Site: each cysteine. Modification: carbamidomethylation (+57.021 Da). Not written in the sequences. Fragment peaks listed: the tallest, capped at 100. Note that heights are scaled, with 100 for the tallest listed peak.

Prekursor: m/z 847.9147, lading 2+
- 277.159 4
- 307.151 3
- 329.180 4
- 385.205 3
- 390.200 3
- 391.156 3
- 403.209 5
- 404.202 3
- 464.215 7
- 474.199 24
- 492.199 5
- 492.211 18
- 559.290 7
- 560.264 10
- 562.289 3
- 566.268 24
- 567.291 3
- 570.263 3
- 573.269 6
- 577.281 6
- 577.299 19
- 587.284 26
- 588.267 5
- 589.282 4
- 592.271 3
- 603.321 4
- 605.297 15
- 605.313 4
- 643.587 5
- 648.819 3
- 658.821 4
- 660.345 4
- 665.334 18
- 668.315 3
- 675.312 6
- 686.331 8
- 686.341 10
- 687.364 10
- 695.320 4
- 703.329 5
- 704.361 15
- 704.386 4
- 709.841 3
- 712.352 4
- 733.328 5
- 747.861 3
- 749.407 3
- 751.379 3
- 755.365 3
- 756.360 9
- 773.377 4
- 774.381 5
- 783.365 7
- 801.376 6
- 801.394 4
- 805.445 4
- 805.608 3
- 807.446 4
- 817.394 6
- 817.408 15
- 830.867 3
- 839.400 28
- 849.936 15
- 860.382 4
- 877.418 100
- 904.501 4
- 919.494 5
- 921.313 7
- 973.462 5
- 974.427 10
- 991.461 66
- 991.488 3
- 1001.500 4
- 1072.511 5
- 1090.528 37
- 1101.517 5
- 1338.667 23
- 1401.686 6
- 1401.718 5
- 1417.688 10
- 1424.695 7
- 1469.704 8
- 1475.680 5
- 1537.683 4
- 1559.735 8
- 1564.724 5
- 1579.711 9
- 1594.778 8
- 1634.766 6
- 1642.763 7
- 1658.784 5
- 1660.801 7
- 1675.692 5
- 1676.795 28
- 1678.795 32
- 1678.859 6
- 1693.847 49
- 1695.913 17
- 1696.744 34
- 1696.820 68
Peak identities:
y_7 877.418
y_8 991.461
y_9 1090.528
p-NH3++ 839.400
b_5-H2O 587.284
y_4 566.268
b_4-H2O 474.199
a_5 577.299
b_4 492.211
y_5 665.334
b_5 605.297
b_6 704.361
b_6-H2O 686.341
y_8-NH3 974.427
a_4 464.215
b_7-NH3 801.376
y_12-NH3 1401.686
y_9-H2O 1072.511
y_8-H2O 973.462
b_5-NH3 588.267
y_13++ 774.381
y_3 403.209
int(NTI) 329.180
y_7-NH3 860.382
b_3 391.156
y_12++ 709.841
Match: FENTIVNPDVYNNR
Confidence: very strong
Elemental formula: C74H111N21O25
Theoretical neutral mass: 1693.8060 Da
Precursor error: +5.2 ppm
Cleavages seen: 10 of 13
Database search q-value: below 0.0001
Protein: Uncharacterized protein (D1632_12210, A0A3M7L6M1)
Position in protein: 603-616
Organism: Chryseobacterium nematophagum

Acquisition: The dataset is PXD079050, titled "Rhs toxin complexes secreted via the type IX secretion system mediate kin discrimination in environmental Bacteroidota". The sample comes from Chryseobacterium nematophagum. Sample conditions: material: culture supernatant (secreted proteins); time: overnight culture; extract: TCA precipitation. The protease used was trypsin. Instrument for these spectra: timsTOF HT.